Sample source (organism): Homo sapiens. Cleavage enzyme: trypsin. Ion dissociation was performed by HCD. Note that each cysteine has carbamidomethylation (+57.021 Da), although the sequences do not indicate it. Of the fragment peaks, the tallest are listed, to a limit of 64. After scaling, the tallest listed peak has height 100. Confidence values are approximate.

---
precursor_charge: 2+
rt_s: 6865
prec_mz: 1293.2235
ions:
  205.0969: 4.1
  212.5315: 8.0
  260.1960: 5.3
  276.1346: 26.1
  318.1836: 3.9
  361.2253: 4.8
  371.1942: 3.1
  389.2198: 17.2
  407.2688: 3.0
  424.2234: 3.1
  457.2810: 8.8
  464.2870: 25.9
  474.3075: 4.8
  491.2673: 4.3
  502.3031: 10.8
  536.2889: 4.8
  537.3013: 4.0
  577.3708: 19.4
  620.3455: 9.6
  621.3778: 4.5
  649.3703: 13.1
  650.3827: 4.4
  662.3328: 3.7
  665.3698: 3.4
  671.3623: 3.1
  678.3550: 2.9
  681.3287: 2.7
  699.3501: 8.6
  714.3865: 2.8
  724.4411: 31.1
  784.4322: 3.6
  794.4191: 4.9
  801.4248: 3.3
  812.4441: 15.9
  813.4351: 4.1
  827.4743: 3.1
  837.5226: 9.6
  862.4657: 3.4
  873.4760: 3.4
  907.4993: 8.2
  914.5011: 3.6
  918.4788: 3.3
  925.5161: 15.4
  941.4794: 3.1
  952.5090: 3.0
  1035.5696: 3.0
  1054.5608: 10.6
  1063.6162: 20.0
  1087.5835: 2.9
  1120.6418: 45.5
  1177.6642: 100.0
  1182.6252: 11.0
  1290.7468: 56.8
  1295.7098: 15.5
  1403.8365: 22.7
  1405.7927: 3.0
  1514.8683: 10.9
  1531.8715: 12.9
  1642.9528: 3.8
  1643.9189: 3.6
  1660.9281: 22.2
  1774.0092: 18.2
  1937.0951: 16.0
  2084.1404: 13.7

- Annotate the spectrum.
  y2+ +LK (260.1960); y3+ +F (407.2688); y4+ +G (464.2870); y5+ +L (577.3708); y6+ +F (724.4411); y7+ +I (837.5226); y9+ +PE (1063.6162); y10+ +G (1120.6418); y11+ +G (1177.6642); y12+ +L (1290.7468); y13+ +L (1403.8365); y14+ +Q (1531.8715); y15+ +E (1660.9281); y16+ +L (1774.0092); y17+ +Y (1937.0951); y18+ +F (2084.1404); b2+ +GF (205.0969); b3+ +A (276.1346); b4+ +L (389.2198); b5+ +L (502.3031); b6+ +F (649.3703); b7+ +Y (812.4441); b8+ +L (925.5161); b9+ +E (1054.5608); b10+ +Q (1182.6252); b11+ +L (1295.7098); y14-NH3+ (1514.8683); y15-NH3+ (1643.9189); b7-H2O+ (794.4191); b8-H2O+ (907.4993); a4+ (361.2253); a5+ (474.3075); a6+ (621.3778); internal-FLG (318.1836); internal-LEQ (371.1942); internal-LFY (424.2234)

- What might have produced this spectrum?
  * GFALLFYLEQLLGGPEIFLGFLK: firm, 99%

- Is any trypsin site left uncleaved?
  Zero.

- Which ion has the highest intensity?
  m/z 1177.6642 is identified as y11+, representing the last 11 residues (GGPEIFLGFLK), charge 1+.

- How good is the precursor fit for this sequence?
  Referenced to the computed m/z of 1293.2245, the error is -0.8 ppm.

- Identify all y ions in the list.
  y2, y3, y4, y5, y6, y7, y9, y10, y11, y12, y13, y14, y15, y16, y17 and y18.